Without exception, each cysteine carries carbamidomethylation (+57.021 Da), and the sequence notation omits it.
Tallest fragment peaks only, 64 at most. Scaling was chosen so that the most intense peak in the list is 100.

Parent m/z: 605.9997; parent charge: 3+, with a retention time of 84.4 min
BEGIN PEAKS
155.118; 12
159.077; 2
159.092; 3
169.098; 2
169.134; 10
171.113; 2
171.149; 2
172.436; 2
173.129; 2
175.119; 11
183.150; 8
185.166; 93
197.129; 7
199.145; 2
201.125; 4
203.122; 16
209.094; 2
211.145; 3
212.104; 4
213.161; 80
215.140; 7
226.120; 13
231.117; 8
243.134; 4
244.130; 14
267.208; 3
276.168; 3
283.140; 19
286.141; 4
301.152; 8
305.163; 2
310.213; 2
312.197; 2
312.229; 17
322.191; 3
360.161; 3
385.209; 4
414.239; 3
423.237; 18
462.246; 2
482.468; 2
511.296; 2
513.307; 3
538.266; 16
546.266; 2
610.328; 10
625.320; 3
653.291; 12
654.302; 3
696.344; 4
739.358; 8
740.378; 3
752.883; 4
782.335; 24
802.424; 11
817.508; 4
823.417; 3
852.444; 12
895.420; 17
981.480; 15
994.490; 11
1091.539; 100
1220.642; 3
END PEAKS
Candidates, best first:
#1 LVVLGDKPVIEDDTFR - very high
PTMs: none
Precursor mass error: -0.3 ppm
Backbone bonds with an ion: 13 of 15
Residues whose order the peaks leave open: L1-V2, G5-D6
Annotation:
| m/z | ion |
|---|---|
| 175.119 | y1 |
| 322.191 | y2 |
| 423.237 | y3 |
| 538.266 | y4 |
| 653.291 | y5 |
| 782.335 | y6 |
| 895.420 | y7 |
| 994.490 | y8 |
| 1091.539 | y9 |
| 610.328 | y10++ |
| 696.344 | y12++ |
| 752.883 | y13++ |
| 802.424 | y14++ |
| 213.161 | b2 |
| 312.229 | b3 |
| 305.163 | y2-NH3 |
| 185.166 | a2 |
| 169.134 | internal PV-CO |
| 171.113 | internal LG |
| 171.149 | internal VV-CO |
| 197.129 | internal PV |
| 199.145 | internal VV |
| 215.140 | internal IE-CO |
| 243.134 | internal IE |
| 244.130 | internal DK |
| 286.141 | internal LGD |
| 301.152 | internal GDK |
| 310.213 | internal PVI |
| 385.209 | internal VLGD |
| 414.239 | internal LGDK |

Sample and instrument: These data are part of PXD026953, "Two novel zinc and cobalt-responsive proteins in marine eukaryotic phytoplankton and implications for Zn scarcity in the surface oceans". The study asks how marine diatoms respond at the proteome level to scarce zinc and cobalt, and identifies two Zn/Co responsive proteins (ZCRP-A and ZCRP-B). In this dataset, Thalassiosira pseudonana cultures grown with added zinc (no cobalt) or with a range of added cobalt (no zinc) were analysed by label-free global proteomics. Sample conditions: organism: Thalassiosira pseudonana; strain: CCMP1335; material: whole cells; treatment: cobalt added (no zinc); time: log phase; medium: EDTA-buffered trace metal seawater medium. The digesting enzyme was trypsin. Source instrument: Q Exactive.